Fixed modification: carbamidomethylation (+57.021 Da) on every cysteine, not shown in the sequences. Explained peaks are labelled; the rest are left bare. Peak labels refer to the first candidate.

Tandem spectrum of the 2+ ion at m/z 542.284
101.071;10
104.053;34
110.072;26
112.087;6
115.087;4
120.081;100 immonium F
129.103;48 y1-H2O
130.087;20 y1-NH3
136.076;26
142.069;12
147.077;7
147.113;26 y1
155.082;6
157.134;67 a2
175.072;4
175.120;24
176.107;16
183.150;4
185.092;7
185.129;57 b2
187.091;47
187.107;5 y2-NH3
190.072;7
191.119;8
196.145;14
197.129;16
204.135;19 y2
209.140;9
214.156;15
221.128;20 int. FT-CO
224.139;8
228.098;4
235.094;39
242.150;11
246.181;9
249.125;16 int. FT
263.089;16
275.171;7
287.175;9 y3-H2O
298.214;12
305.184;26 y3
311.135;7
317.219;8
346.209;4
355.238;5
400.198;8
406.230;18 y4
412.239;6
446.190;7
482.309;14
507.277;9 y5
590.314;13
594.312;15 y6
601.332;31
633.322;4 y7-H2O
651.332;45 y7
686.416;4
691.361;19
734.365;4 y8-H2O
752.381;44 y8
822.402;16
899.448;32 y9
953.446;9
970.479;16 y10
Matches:
  IAFTGSTTTGK [very likely]
PTMs: none
Formula: C47H78N12O17
Monoisotopic mass: 1082.5608 Da
Explained intensity: 52%
Cleavages seen: 10 of 10
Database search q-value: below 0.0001
From protein: aldehyde dehydrogenase (NAD(+)) (NCU00378, Q7RYT1)
Organism: Neurospora crassa
Neutral mass: 1082.553 Da

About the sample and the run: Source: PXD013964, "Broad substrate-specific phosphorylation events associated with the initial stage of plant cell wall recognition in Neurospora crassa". Sampled organism(s): Neurospora crassa. Recorded for this sample: strain: FGSC 2489; genotype: wild type; medium: Vogel's salts, pre-grown on 2% sucrose; treatment: D-xylose; dose: 2 mM; time: 2 minute. Cleavage enzyme: trypsin. Data were collected on Q Exactive.